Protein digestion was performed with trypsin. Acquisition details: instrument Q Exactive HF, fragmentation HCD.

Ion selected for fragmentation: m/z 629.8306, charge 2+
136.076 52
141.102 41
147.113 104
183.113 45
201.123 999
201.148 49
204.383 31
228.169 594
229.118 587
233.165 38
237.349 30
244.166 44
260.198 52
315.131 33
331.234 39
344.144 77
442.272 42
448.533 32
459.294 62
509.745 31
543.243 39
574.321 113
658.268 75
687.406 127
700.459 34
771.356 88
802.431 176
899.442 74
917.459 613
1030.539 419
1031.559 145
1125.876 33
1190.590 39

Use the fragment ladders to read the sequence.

Since the precursor at m/z 629.8306 has charge 2+, its neutral mass is 1257.647 Da.

Take water plus a proton (19.018) as the start and read the y series from the C-terminus:
y1 147.113: +128.095 = K
y2 260.198: +113.085 = L/I
y3 331.234: +71.036 = A
y4 459.294: +128.060 = Q
y5 574.321: +115.027 = D
y6 687.406: +113.085 = L/I
y7 802.431: +115.025 = D
y8 917.459: +115.028 = D
y9 1030.539: +113.080 = L/I
Difference between MH+ and the last y ion: 228.11 = possibly D + L/I, or E + V (order not shown)

The steps fix [gap 228.11]LDDLDQALK, where a mass stands for residues that they leave open. Leu and Ile weigh the same, so both are written L.

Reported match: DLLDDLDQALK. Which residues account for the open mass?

- DL: calculated 228.111, observed 228.11
The peptide's calculated mass is 1257.645 Da.

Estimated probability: 99%
Ions assigned: y1 at 147.113, y2 at 260.198, y3 at 331.234, y4 at 459.294, y5 at 574.321, y6 at 687.406, y7 at 802.431, y8 at 917.459, y9 at 1030.539, b2 at 229.118, y4-17 at 442.272, y8-18 at 899.442, a2 at 201.123, internal DQA at 315.131, internal LDD at 344.144